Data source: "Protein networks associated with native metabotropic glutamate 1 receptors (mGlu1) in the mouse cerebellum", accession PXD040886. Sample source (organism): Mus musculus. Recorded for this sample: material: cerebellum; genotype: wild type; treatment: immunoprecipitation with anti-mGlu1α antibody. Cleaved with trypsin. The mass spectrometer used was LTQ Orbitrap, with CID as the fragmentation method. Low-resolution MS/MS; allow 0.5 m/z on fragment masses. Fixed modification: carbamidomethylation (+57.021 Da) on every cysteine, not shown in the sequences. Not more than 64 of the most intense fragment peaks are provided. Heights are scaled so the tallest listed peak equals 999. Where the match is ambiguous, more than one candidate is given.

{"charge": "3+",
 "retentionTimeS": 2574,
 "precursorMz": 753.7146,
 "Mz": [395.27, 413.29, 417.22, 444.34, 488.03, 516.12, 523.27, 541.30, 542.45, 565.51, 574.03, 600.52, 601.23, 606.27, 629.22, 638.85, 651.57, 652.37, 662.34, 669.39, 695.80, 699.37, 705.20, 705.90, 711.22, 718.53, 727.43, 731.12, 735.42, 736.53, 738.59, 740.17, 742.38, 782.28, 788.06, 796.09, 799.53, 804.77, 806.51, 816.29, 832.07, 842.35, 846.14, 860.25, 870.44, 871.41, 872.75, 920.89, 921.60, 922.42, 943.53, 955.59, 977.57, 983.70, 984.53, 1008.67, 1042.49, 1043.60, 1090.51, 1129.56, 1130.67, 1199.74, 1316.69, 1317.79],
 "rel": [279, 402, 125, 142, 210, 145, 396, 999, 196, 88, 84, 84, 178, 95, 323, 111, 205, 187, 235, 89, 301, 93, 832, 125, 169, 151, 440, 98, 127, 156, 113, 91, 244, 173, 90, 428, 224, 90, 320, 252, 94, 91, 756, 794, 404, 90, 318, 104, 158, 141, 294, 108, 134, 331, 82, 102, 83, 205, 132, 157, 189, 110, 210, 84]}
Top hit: M[Oxidation]DGD[Dehydrated]VIIGALFSVHHQPPAEK (0.45) or M[Oxidation]D[Dehydrated]GDVIIGALFSVHHQPPAEK (0.45)
Taxon: Mus musculus
Fragment matches (best match):
  417.22 b4
  444.34 y4
  516.12 b5
  541.30 y5
  542.45 y5 isotope
  565.51 y10++
  629.22 b6
  638.85 y11++
  669.39 y6
  695.80 y12++
  718.53 b14-H2O++
  727.43 b14++
  731.12 y13++
  742.38 b7
  796.09 b15++
  799.53 b8
  806.51 y7
  816.29 y15++
  860.25 b16++
  870.44 b9
  871.41 b9 isotope
  872.75 y16++
  943.53 y8
  983.70 b19-H2O++ or b10
  1042.49 y9
  1129.56 y10
  1130.67 b11
  1316.69 b13
  1317.79 b13 isotope